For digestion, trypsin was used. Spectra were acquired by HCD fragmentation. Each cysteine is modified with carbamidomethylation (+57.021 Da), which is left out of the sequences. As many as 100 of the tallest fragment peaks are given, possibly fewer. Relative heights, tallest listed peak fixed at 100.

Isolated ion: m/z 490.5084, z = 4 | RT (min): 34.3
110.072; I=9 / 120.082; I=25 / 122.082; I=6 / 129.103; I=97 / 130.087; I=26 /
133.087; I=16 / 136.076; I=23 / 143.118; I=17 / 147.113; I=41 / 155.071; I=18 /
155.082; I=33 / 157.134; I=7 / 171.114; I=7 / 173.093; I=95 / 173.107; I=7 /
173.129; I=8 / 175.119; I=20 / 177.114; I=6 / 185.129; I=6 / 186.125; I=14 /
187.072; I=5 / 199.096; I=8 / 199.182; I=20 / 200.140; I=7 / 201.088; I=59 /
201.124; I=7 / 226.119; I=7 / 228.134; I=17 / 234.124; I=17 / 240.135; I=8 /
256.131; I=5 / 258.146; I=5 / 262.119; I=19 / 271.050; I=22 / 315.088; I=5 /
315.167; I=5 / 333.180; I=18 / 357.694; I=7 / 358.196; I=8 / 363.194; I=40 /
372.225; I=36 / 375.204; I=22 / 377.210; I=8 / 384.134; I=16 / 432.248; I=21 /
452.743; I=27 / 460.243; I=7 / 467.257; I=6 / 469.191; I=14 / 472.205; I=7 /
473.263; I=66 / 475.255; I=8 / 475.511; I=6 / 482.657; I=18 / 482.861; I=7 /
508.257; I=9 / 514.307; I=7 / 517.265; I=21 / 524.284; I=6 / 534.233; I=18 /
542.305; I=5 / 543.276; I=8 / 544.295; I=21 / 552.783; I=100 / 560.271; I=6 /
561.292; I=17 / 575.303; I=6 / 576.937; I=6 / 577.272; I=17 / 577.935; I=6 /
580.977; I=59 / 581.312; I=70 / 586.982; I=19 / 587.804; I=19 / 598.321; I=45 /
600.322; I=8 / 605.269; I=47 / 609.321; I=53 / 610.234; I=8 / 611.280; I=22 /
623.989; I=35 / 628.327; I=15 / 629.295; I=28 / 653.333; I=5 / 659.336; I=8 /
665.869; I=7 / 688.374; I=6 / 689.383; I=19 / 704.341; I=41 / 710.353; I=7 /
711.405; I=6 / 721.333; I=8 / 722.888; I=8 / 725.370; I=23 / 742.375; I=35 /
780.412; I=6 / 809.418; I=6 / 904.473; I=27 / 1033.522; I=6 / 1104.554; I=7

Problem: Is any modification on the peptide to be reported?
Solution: Modifications to report: none.

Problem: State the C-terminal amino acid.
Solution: K (lysine).

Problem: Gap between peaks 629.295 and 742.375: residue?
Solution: They sit 113.080 apart, and that matches leucine or isoleucine (L/I) (residue mass 113.084).

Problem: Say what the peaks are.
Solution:
* 147.113 = y1 +K
* 333.180 = y3 +GE
* 432.248 = y4 +V
* 561.292 = y5 +E
* 689.383 = y6 +K
* 904.473 = y8 +SQ
* 452.743 = y8^2
* 1033.522 = y9 +E
* 517.265 = y9^2
* 1104.554 = y10 +A
* 552.783 = y10^2
* 609.321 = y11^2 +L
* 665.869 = y12^2 +I
* 722.888 = y13^2 +N
* 586.982 = y16^3 +EGK
* 201.088 = b2 +AE
* 629.295 = b6
* 742.375 = b7 +I
* 129.103 = y1-18
* 130.087 = y1-17
* 258.146 = y2-18
* 315.167 = y3-18
* 543.276 = y5-18
* 508.257 = y9-18^2
* 600.322 = y11-18^2
* 611.280 = b6-18
* 173.093 = a2

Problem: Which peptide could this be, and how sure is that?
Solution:
1) AEEGKNILAESQKEVGEK, firm

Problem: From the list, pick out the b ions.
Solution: b2, b6 and b7.